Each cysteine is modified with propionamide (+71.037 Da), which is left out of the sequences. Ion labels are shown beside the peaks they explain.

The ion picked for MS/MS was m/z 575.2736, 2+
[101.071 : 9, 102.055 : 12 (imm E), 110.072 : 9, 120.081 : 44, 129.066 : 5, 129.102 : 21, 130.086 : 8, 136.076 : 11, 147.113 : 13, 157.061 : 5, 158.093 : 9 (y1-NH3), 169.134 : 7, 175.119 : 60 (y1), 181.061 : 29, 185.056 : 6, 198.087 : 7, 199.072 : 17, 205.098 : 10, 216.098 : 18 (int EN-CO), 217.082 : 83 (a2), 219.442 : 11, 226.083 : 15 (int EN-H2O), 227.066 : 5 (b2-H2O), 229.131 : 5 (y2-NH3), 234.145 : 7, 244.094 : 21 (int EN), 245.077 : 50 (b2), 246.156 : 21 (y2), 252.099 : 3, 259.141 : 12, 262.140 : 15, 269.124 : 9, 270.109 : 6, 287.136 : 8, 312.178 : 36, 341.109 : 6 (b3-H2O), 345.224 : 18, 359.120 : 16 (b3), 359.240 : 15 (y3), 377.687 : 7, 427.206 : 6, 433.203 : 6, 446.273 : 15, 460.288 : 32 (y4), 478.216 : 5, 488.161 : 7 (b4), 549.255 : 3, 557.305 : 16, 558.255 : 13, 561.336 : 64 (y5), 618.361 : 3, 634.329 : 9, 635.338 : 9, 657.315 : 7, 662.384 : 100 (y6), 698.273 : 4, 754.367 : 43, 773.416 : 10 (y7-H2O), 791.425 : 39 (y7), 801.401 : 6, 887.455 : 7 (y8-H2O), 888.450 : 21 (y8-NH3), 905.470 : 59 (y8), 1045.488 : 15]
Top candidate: DENETTTLAR
Assignment confidence: almost certain
Other possibilities: none found
Mods: none; Bonds covered: 8 of 9; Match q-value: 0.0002; Residues the ladder does not order: D1-E2

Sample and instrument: The digestion used trypsin. The experiment used Q Exactive as its mass spectrometer.